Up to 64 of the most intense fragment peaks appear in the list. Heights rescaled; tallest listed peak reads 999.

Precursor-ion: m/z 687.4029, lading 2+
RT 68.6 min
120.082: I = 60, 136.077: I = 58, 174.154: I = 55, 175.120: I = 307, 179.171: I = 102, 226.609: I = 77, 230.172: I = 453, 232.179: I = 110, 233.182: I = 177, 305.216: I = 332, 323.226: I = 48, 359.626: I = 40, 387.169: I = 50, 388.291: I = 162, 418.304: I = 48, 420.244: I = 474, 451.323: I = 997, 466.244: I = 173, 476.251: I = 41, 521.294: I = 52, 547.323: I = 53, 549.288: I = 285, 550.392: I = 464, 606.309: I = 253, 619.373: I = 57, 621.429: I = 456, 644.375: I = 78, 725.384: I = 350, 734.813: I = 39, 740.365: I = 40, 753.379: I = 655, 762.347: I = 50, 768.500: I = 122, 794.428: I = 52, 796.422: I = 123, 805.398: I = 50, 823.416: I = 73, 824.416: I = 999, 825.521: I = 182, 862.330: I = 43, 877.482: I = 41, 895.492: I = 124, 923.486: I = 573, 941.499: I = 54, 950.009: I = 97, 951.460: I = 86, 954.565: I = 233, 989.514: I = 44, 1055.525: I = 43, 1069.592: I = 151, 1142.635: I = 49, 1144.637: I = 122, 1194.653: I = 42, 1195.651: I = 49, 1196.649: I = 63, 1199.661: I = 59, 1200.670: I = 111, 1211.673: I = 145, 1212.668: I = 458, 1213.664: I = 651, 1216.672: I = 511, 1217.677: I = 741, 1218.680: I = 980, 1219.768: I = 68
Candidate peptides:
- (tmtpro)-DEGFAVK(tmtpro)	0.99
Mods: a TMTpro tag on the N-terminus and a TMTpro tag on K7 | Elemental formula: C50[13C]14H102N10[15N]4O18 | Monoisotopic mass: 1372.7848 Da | Backbone bonds with an ion: 6 of 6 | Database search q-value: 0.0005 | Order not shown by the fragments: none
Annotated peaks: 120.082 = Imm-F, 305.216 = cleaved tag, 420.244 = b1+, 451.323 = y1+, 521.294 = a2+, 549.288 = b2+, 550.392 = y2+, 606.309 = b3+, 621.429 = y3+, 725.384 = a4+, 753.379 = b4+, 768.500 = y4+, 796.422 = a5+, 824.416 = b5+, 825.521 = y5+, 895.492 = a6+, 923.486 = b6+, 954.565 = y6+

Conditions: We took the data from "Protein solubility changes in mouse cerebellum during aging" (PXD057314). Sample: Mus musculus. Recorded for this sample: run type: fraction series; material: cerebellum; fraction: 64. The peptides come from proteins digested with trypsin. Instrument: Orbitrap Exploris 480, HCD.